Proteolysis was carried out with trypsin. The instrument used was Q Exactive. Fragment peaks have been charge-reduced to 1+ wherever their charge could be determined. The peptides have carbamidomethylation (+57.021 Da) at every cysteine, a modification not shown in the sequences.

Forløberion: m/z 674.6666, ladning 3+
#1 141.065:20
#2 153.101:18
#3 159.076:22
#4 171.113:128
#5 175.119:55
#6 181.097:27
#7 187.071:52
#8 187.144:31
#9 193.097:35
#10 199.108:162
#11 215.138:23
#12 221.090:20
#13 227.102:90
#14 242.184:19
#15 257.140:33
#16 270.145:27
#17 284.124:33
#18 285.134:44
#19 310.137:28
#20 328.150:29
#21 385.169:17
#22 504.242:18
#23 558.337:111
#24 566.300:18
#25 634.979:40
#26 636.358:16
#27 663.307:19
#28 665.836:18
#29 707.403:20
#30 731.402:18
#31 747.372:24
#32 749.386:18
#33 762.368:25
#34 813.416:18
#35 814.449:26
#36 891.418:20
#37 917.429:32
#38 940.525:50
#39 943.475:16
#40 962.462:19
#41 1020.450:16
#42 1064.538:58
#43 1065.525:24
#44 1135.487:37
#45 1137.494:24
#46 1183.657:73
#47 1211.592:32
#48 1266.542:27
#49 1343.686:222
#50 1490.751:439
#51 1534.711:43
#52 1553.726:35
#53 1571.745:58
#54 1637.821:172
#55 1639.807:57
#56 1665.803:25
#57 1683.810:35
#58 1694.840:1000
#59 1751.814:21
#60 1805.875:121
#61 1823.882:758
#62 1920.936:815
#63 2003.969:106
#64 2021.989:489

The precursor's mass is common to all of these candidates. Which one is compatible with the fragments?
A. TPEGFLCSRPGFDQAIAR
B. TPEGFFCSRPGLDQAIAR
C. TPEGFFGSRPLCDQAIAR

TPEGFFCSRPGLDQAIAR, candidate B. The number of matched b and y ions is 10 for A, 13 for B and 11 for C.

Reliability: 99%
Fragment matches: 159.076 [internal-EG-CO] | 171.113 [a2] | 175.119 [y1] | 181.097 [b2-H2O] | 187.071 [internal-EG] | 199.108 [b2] | 227.102 [internal-PE] | 284.124 [internal-PEG] | 310.137 [b3-H2O] | 328.150 [b3] | 385.169 [b4] | 558.337 [y5] | 940.525 [y9] | 1183.657 [y11] | 1343.686 [y12] | 1490.751 [y13] | 1637.821 [y14] | 1694.840 [y15] | 1805.875 [y16-H2O] | 1823.882 [y16] | 1920.936 [y17] | 2021.989 [precursor]